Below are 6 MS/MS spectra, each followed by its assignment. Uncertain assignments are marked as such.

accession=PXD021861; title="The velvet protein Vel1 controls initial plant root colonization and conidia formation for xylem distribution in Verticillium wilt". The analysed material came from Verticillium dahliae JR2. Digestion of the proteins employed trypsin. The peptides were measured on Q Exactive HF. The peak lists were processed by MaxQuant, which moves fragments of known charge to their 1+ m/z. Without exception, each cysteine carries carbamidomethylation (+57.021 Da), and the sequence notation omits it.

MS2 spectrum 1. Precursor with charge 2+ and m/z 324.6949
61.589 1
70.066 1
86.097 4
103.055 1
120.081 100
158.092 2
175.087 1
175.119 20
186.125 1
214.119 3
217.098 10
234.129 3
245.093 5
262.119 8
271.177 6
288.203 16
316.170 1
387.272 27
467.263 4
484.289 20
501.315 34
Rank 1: none found

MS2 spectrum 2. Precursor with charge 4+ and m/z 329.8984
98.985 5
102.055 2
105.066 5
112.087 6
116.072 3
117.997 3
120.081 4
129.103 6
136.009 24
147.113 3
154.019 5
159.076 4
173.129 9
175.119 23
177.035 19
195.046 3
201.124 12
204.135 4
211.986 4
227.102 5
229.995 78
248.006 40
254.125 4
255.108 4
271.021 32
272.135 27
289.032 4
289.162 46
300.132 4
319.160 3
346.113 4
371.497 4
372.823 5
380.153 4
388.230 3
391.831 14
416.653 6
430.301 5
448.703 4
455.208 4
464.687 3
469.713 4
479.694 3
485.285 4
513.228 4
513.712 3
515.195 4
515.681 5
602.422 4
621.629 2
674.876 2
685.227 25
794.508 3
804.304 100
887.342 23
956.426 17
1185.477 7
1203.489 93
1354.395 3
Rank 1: none found

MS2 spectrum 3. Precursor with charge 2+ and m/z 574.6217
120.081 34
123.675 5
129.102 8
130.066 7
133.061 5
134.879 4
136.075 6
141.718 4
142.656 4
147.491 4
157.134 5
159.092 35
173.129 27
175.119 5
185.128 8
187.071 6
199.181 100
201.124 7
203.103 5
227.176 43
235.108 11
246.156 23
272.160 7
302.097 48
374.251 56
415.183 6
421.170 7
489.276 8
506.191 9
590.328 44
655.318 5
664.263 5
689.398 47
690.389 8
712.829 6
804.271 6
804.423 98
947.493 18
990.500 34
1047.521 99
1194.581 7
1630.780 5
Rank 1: not identified

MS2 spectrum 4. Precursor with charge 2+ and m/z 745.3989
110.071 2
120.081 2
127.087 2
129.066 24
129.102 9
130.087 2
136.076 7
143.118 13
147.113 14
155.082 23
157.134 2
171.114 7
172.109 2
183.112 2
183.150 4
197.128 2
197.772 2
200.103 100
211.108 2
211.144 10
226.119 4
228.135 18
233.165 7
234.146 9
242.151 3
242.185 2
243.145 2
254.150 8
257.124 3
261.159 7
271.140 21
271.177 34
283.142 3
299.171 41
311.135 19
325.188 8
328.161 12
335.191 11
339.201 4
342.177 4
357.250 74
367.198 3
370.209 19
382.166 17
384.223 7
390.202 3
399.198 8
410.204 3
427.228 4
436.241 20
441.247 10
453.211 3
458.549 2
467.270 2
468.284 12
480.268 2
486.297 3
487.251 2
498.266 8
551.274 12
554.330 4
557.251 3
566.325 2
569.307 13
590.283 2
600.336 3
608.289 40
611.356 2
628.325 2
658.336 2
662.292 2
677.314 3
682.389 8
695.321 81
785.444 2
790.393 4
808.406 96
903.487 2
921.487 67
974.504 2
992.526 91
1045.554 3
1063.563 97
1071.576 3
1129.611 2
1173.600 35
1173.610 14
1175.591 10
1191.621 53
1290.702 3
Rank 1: no peptide assigned

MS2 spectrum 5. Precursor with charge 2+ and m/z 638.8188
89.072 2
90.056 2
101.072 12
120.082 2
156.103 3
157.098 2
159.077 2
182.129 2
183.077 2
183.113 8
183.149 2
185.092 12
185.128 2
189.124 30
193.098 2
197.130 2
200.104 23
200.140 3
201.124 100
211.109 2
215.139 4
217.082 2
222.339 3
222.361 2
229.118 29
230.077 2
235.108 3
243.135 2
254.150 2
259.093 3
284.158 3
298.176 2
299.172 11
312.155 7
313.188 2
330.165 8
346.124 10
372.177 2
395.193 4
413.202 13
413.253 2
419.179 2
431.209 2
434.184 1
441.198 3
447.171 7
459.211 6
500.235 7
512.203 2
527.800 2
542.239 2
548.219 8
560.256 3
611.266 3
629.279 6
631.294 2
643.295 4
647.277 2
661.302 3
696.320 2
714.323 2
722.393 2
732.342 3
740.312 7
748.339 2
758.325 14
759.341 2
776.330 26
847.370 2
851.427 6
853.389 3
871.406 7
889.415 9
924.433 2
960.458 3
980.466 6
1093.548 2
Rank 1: unidentified

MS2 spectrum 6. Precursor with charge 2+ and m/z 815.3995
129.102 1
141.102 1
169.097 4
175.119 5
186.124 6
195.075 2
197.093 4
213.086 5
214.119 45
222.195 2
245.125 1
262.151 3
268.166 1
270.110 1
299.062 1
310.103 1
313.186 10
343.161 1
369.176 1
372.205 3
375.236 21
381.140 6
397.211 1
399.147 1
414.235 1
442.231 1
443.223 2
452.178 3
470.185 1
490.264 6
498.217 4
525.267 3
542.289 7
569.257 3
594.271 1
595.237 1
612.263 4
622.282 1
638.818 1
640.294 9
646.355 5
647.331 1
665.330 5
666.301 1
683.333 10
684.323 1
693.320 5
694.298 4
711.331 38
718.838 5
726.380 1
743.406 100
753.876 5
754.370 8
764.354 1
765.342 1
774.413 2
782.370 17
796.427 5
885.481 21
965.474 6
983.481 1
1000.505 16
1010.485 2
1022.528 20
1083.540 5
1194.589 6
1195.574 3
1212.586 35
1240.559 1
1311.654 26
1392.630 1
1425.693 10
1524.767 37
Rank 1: unidentified